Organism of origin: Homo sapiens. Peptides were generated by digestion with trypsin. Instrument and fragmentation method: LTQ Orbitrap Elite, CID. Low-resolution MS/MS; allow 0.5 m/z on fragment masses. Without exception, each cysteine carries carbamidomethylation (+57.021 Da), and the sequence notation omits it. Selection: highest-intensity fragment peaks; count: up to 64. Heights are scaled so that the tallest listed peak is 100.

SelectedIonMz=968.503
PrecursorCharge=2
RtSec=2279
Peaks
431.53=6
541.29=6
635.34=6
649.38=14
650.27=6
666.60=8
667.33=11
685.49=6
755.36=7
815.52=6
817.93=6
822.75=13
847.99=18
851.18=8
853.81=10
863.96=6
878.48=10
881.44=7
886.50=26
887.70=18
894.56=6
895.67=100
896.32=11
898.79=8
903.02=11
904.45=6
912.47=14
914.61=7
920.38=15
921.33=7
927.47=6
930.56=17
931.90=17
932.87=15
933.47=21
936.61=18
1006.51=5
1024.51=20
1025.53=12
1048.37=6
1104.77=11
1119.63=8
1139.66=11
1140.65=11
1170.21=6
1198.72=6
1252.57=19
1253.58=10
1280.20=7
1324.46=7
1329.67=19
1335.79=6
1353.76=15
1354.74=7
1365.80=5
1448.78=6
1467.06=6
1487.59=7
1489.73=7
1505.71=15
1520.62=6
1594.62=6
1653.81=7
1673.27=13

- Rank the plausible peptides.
  INNQLTLDSNTKYFHK
Confidence: 0.99

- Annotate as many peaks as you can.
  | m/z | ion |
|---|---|
| 1024.51 | y(8) |
| 1139.66 | y(9) |
| 1252.57 | y(10) |
| 1353.76 | y(11) |
| 912.47 | b(8) |
| 1505.71 | b(13) |
| 895.67 | b(15)++ |
| 920.38 | y(7)-NH3 |
| 1006.51 | y(8)-H2O |
| 1335.79 | y(11)-H2O |
| 1448.78 | y(12)-H2O |
| 903.02 | y(15)-H2O++ |
| 667.33 | b(6)-NH3 |
| 894.56 | b(8)-H2O |
| 921.33 | y(7)-NH3 isotope |
| 1025.53 | y(8) isotope |
| 1253.58 | y(10) isotope |
| 1354.74 | y(11) isotope |

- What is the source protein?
  Apolipoprotein B-100 (APOB, P04114), residues 2877 to 2892.

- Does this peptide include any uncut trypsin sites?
  The count is 1, after K12.

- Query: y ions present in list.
  y8, y9, y10 and y11.

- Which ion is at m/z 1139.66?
  That peak, m/z 1139.66, is y(9): the last 9 residues (DSNTKYFHK), charge 1+.